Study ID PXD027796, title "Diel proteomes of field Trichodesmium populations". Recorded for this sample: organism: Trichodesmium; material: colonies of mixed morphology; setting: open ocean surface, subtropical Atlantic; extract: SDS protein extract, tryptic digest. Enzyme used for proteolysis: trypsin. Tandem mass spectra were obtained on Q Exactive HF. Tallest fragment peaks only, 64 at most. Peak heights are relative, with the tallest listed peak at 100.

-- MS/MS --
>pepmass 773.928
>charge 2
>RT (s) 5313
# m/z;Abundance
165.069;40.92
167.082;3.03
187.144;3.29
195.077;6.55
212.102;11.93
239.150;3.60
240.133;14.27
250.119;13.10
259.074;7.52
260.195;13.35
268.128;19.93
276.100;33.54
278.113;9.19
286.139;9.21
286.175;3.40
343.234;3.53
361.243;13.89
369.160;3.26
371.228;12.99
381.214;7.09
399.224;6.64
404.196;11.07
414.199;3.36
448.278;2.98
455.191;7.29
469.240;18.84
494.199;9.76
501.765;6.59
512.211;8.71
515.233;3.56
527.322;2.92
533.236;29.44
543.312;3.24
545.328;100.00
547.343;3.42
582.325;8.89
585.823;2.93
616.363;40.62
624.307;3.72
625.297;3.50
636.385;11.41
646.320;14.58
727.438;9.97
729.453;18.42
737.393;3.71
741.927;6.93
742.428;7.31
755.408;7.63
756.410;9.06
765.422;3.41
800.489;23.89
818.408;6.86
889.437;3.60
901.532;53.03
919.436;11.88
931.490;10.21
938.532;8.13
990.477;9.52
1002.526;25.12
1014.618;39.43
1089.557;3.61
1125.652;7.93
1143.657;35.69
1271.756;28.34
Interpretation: M[Oxidation]QKEITALAPSTIK 50%; else M[Oxidation]QKEITALAPSTLK 50%
These differ only by I and L, which have the same mass.
Observed mass: 1545.841 Da
Ion assignments for the first candidate:
212.102  b2-CH4SO
259.074  b2-NH3
260.195  y2
268.128  int PST-H2O
276.100  b2
286.139  int PST
286.175  int ITA
343.234  y3-H2O
361.243  y3
371.228  int KEI
399.224  int PSTI
404.196  b3
448.278  y4
469.240  b4-CH4SO
501.765  b9++
515.233  b4-H2O
527.322  y5-H2O
533.236  b4
545.328  y5
582.325  b5-CH4SO
616.363  y6
636.385  y12++
646.320  b5
729.453  y7
741.927  precursor-CH4SO++
742.428  precursor-CH4SO++ M+1
765.422  precursor-NH3++
800.489  y8
818.408  b7
901.532  y9
931.490  b8
938.532  b9-CH4SO
1002.526  b9
1014.618  y10
1125.652  y11-H2O
1143.657  y11
1271.756  y12